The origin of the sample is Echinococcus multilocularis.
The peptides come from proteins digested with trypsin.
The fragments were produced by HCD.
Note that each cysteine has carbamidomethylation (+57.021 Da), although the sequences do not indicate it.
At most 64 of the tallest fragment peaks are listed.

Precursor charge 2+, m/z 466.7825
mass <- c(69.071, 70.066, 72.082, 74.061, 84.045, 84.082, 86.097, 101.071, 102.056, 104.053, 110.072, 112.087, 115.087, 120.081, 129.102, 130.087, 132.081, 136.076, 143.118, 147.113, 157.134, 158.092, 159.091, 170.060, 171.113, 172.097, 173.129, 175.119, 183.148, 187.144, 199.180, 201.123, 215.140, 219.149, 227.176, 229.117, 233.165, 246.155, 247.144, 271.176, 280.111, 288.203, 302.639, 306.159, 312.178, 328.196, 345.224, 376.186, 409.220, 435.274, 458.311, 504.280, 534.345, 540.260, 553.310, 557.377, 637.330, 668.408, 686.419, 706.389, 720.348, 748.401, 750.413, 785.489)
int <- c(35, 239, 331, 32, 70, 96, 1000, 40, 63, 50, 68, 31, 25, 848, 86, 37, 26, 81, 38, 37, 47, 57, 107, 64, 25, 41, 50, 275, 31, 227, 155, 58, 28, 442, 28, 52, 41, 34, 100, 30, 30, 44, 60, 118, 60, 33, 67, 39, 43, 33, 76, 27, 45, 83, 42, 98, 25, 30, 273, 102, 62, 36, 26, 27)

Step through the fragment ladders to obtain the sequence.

From precursor m/z 466.7825 and charge 2+, the neutral mass comes to 931.550 Da.

y series, read from the C-terminus, starting from water plus a proton (19.018):
y1 175.119: +156.101 = R
y2 288.203: +113.084 = L/I
y3 345.224: +57.021 = G
y4 458.311: +113.087 = L/I
y5 557.377: +99.066 = V
y6 686.419: +129.042 = E
y7 785.489: +99.070 = V
Interval from the last y ion to the full peptide (MH+): 147.07 = F

b series, reading in from the N-terminus, initial value a proton (1.007):
b2 247.144: +246.137 = tentatively F + V, order unknown
b3 376.186: +129.042 = E

The peptide that matches is FVEVLGLR, with a calculated mass of 931.549 Da. The mass differences alone cannot distinguish L from I.

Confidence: 0.99
Matched peaks:
175.119  y1
288.203  y2
345.224  y3
458.311  y4
557.377  y5
686.419  y6
785.489  y7
247.144  b2
376.186  b3
158.092  y1-NH3
271.176  y2-NH3
328.196  y3-NH3
668.408  y6-H2O
219.149  a2
143.118  internal-LG-CO
171.113  internal-LG
201.123  internal-VE-CO
229.117  internal-VE
72.082  V immonium
84.045  E-H2O immonium
86.097  L/I immonium
102.056  E immonium
112.087  R-NH3 immonium
120.081  F immonium